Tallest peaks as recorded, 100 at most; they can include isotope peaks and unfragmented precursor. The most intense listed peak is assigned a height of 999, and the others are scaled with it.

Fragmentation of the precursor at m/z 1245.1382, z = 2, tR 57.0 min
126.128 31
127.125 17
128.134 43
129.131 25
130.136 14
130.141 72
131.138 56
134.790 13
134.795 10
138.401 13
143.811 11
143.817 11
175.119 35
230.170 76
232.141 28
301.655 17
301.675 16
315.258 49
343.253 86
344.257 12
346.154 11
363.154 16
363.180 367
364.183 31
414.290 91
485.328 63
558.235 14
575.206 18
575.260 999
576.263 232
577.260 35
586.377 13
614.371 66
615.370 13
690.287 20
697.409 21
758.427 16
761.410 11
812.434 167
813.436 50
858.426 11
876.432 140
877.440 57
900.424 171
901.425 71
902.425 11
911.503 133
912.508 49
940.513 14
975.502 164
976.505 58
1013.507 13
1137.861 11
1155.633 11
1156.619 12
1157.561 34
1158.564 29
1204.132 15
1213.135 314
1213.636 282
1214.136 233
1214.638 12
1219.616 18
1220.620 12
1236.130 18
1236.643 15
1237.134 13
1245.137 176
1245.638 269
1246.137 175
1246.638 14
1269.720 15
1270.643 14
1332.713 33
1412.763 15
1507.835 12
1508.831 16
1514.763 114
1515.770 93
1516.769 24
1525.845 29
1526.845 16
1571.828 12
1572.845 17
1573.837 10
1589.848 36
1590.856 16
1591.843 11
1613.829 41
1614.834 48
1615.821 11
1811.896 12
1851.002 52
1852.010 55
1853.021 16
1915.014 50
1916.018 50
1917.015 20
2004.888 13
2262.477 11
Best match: [+229.1629]-LAAEM[+15.9949]DVPFLGSIPIDPDMGR (confidence 0.99)
Mods: a TMT 6/10/11-plex tag on the N-terminus and oxidation on M5 | Molecular formula: C107[13C]4H178N25[15N]O34S2 | Monoisotopic mass: 2488.2545 Da | Error: +3.0 ppm | Bonds covered: 16 of 20 | Protein match: Iron-sulfur cluster carrier protein (DQK91_17290, A0A6P1ZEL3) | Residues: 233-253 | Taxon: Oceanidesulfovibrio marinus
Labelled peaks: [(175.12, "y(1)"), (232.14, "y(2)"), (363.18, "y(3)"), (575.26, "y(5)"), (690.29, "y(6)"), (900.42, "y(8)"), (1013.51, "y(9)"), (1157.56, "y(11)"), (1270.64, "y(12)"), (1514.76, "y(14)"), (1613.83, "y(15)"), (343.25, "b(1)"), (414.29, "b(2)"), (485.33, "b(3)"), (614.37, "b(4)"), (761.41, "b(5)"), (876.43, "b(6)"), (975.50, "b(7)"), (1219.62, "b(9)"), (1332.71, "b(10)"), (1589.85, "b(13)"), (1915.01, "b(16)"), (346.15, "y(3)-NH3"), (558.24, "y(5)-NH3"), (1811.90, "y(17)-CH4SO"), (697.41, "b(5)-CH4SO"), (812.43, "b(6)-CH4SO"), (858.43, "b(6)-H2O"), (911.50, "b(7)-CH4SO"), (1412.76, "b(12)-CH4SO"), (1525.85, "b(13)-CH4SO"), (1571.83, "b(13)-H2O"), (1851.00, "b(16)-CH4SO"), (315.26, "a(1)"), (586.38, "a(4)"), (1213.14, "precursor-CH4SO^2"), (1236.13, "precursor-H2O^2"), (1245.14, "precursor^2"), (230.17, "whole tag"), (126.13, "tag reporter"), (127.13, "tag reporter"), (128.13, "tag reporter"), (129.13, "tag reporter"), (130.14, "tag reporter"), (130.14, "tag reporter"), (131.14, "tag reporter"), (344.26, "b(1)+i"), (364.18, "y(3)+i"), (576.26, "y(5)+i"), (615.37, "b(4)+i"), (813.44, "b(6)-CH4SO+i"), (877.44, "b(6)+i"), (901.43, "y(8)+i"), (902.43, "y(8)+2i"), (912.51, "b(7)-CH4SO+i"), (976.51, "b(7)+i"), (1158.56, "y(11)+i"), (1213.64, "precursor-CH4SO^2+i"), (1214.14, "precursor-CH4SO^2+2i"), (1214.64, "precursor-CH4SO^2+3i"), (1220.62, "b(9)+i"), (1245.64, "precursor^2+i"), (1246.14, "precursor^2+2i"), (1246.64, "precursor^2+3i"), (1515.77, "y(14)+i"), (1516.77, "y(14)+2i"), (1526.85, "b(13)-CH4SO+i"), (1590.86, "b(13)+i"), (1614.83, "y(15)+i"), (1852.01, "b(16)-CH4SO+i"), (1853.02, "b(16)-CH4SO+2i"), (1916.02, "b(16)+i"), (1917.02, "b(16)+2i")]

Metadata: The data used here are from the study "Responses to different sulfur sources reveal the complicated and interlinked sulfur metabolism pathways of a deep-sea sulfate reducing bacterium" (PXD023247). The biological material was derived from Oceanidesulfovibrio marinus. Experimental condition: run type: fraction series; strain: CS1; material: cells. The digestion used trypsin. Instrument: Q Exactive Plus; fragmentation: HCD.